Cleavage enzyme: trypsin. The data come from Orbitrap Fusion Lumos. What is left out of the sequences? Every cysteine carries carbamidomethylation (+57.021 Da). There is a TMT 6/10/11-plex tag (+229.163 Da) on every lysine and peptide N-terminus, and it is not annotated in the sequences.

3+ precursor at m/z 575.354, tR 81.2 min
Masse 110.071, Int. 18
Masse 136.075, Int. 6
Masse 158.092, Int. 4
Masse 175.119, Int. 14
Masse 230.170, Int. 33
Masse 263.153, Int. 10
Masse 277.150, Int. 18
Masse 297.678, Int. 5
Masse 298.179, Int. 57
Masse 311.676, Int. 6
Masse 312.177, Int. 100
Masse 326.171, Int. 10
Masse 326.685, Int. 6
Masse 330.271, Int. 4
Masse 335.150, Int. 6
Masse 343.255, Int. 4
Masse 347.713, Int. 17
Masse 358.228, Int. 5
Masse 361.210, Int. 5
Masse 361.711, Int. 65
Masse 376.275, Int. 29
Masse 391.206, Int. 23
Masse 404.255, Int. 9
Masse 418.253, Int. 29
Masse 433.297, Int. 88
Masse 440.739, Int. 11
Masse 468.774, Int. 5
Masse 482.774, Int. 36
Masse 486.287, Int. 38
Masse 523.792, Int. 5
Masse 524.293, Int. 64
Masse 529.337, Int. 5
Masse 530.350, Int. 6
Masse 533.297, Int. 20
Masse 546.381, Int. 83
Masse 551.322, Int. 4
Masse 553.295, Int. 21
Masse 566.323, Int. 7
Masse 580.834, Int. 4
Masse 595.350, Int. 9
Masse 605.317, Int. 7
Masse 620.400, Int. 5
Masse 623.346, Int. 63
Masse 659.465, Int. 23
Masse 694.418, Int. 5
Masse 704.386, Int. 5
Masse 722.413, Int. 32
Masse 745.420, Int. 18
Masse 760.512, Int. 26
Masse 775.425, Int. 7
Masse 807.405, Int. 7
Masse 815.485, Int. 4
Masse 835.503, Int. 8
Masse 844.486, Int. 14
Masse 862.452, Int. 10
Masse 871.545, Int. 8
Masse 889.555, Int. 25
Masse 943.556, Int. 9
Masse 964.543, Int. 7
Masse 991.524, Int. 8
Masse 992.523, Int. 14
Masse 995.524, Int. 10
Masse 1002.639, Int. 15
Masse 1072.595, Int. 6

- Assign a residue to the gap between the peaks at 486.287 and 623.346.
  A residue mass of 137.059, that of histidine (H), matches the observed gap of 137.059.

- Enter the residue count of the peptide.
  11 residues in total.

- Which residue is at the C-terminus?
  Lysine, symbol K.

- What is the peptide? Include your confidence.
  QQHVIETLIGK
Probability: 99%

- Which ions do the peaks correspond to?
  * 110.071 = imm. H
* 230.170 = intact tag
* 312.177 = b3++
* 358.228 = b1+
* 361.711 = b4++
* 376.275 = y1+
* 418.253 = b5++
* 433.297 = y2+
* 482.774 = b6++
* 486.287 = b2+
* 524.293 = b7-H2O++
* 533.297 = b7++
* 546.381 = y3+
* 580.834 = b8-H2O++
* 595.350 = a3+
* 623.346 = b3+
* 659.465 = y4+
* 694.418 = a4+
* 722.413 = b4+
* 760.512 = y5+
* 835.503 = b5+
* 871.545 = y6-H2O+
* 889.555 = y6+
* 964.543 = b6+
* 1002.639 = y7+